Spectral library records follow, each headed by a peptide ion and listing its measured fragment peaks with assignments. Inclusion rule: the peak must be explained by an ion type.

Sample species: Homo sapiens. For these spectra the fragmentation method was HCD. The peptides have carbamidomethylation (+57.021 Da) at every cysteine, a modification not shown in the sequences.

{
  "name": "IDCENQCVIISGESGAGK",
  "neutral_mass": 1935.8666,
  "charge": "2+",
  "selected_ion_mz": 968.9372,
  "MZ": [133.042,147.113,186.122,201.123,204.134,226.082,229.117,243.109,244.093,260.105,262.085,274.100,275.170,276.064,289.096,290.079,332.192,361.153,371.137,372.153,373.191,386.111,387.097,388.165,389.147,401.212,403.139,404.123,405.107,419.224,501.250,502.205,518.192,519.146,532.179,548.268,605.287,614.225,632.232,674.308,692.319,742.284,743.269,760.290,787.393,805.403,900.482,903.295,918.486,920.326,1002.365,1017.553,1177.588,1288.614,1419.685,1548.720],
  "RelativeIntensity": [18,8,3,3,22,7,15,11,2,3,4,3,10,12,3,16,25,3,10,3,3,2,2,2,19,2,5,9,11,40,3,3,4,3,8,4,41,4,12,9,100,3,13,12,4,76,4,4,61,3,8,24,34,9,10,3],
  "label": ["Imm-C(cam)","y1","y2-H2O","a2","y2","internal EN-H2O","b2","internal NQ","internal EN","internal CV","internal CE-CO","internal SGE","y3","internal DC","internal QC","internal CE","y4","a3","b3-H2O","internal ENQ","internal CVI","internal CEN-H2O","internal DCE-H2O","internal QCV","b3","y5-H2O","internal NQC","internal CEN","internal DCE","y5","internal QCVI","internal NQCV","b4","internal DCEN","internal CENQ","y6","y7","b5-H2O","b5","y8-H2O","y8","b6-H2O","b6-NH3","b6","y9-H2O","y9","y10-H2O","b7-NH3","y10","b7","b8-NH3","y11","y12","y13-NH3","y14","y15"]
}
Probability: 0.99

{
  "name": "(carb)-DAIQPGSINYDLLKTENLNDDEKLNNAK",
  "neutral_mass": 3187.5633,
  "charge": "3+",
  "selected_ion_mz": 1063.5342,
  "MZ": [101.072,129.103,147.114,157.134,159.041,185.129,202.083,212.067,218.151,230.078,242.115,242.151,313.189,315.168,325.152,332.196,343.163,446.236,469.243,471.223,559.322,687.417,816.463,931.491,1046.516,1160.557,1178.555,1387.691],
  "RelativeIntensity": [12,4,3,10,5,6,12,11,3,100,2,21,9,43,7,4,93,8,4,4,10,5,9,8,4,6,2,2],
  "label": ["Imm-Q","y1-H2O","y1","internal AI-CO","b1","internal AI","a2","b2-H2O","y2","b2","internal PGS","internal IQ","internal AIQ","a3","b3-H2O","y3","b3","y4","internal PGSIN","b4","y5","y6","y7","y8","y9","y10","b21-NH3 2+","y12"]
}
Probability: 0.99

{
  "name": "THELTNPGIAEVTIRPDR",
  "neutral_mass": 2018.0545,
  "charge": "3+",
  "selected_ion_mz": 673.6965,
  "MZ": [110.073,155.083,175.120,211.121,215.141,216.100,221.104,239.115,267.111,350.149,368.159,387.200,428.758,481.245,528.797,564.281,582.294,613.850,640.013,653.368,653.863,654.368,662.377,667.691,668.026,678.328,696.330,710.885,719.399,769.922,817.459,826.466,881.983,890.988,1039.566],
  "RelativeIntensity": [8,2,18,6,2,2,2,60,6,5,34,7,8,6,5,4,2,6,25,2,4,4,49,4,7,2,2,2,22,39,6,58,16,100,5],
  "label": ["Imm-H","internal PG","y1","a2","internal LT","internal TN","b2-H2O","b2","internal HE","b3-H2O","b3","y3","y7 2+","b4","y9 2+","b5-H2O","b5","y11 2+","y17 3+","y12-H2O 2+","y12-NH3 2+","y12-NH3 2+ 13C","y12 2+","parent-H2O 3+","parent-NH3 3+","b6-H2O","b6","y13-NH3 2+","y13 2+","y14 2+","y15-H2O 2+","y15 2+","y16-H2O 2+","y16 2+","y9-NH3"]
}
Probability: 0.99

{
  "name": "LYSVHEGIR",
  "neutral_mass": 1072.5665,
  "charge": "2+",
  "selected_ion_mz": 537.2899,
  "MZ": [110.071,136.076,159.112,175.119,187.107,223.108,239.113,249.099,249.159,251.102,267.108,277.155,306.166,324.165,345.224,346.176,355.700,364.186,390.211,399.217,437.213,445.243,453.208,456.255,471.743,474.266,480.748,528.285,594.299,600.312,611.325,710.393,779.422,797.425,942.480,960.493],
  "RelativeIntensity": [8,49,5,10,2,2,1,2,51,4,3,14,31,4,21,14,7,10,5,21,2,2,2,2,4,22,24,3,3,2,56,19,3,100,2,17],
  "label": ["Imm-H","Imm-Y","internal SV-CO","y1","internal SV","internal YS-CO","internal HE-CO","internal HE-H2O","a2","internal YS","internal HE","b2","y5 2+","internal SVH","y3","b3-H2O","y6 2+","b3","y7-H2O 2+","y7 2+","internal HEGI","b4-H2O","internal SVHE","y4-H2O","y8-H2O 2+","y4","y8 2+","parent-H2O 2+","y5-NH3","b5","y5","y6","y7-H2O","y7","y8-H2O","y8"]
}
Probability: 0.99

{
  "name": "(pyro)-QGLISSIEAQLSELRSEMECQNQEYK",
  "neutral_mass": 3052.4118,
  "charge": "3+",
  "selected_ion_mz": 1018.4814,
  "MZ": [129.102,130.086,136.076,147.113,183.113,201.124,254.150,282.145,310.177,311.137,314.172,329.146,367.234,395.229,417.199,421.209,439.219,464.251,482.261,550.255,551.284,567.277,664.366,681.322,682.379,792.355,801.337,809.381,857.882,858.381,864.441,882.462,922.403,922.905,965.920,969.408,1022.459,1077.975,1078.477,1086.484,1098.457,1113.487,1122.010,1177.524,1186.529,1229.496,1234.560,1243.073,1277.573,1278.078,1286.590,1321.102,1321.594,1330.105,1445.563],
  "RelativeIntensity": [8,5,32,11,15,17,4,10,27,4,5,4,100,77,5,9,9,33,52,4,15,8,20,12,4,4,11,9,10,13,22,4,9,19,31,15,36,11,21,27,8,5,59,14,97,11,5,37,5,11,64,10,20,87,10],
  "label": ["y1-H2O","y1-NH3","Imm-Y","y1","internal IS-H2O","internal IS","a3","b3","y2","internal EAQ-H2O","internal IEA","internal EAQ","a4","b4","internal SSIE","y3-H2O","y3","b5-H2O","b5","y4-NH3","b6-H2O","y4","b7-H2O","y5","b7","y6-NH3","y12 2+","y6","y13 2+","y13 2+ 13C","b9-H2O","b9","y14 2+","y14 2+ 13C","y15 2+","y7","y16 2+","y17-NH3 2+","y17-NH3 2+ 13C","y17 2+","y8","y18-NH3 2+","y18 2+","y19-H2O 2+","y19 2+","y9","y20-NH3 2+","y20 2+","y21-H2O 2+","y21-NH3 2+","y21 2+","y22-H2O 2+","y22-NH3 2+","y22 2+","y11"]
}
Probability: 0.99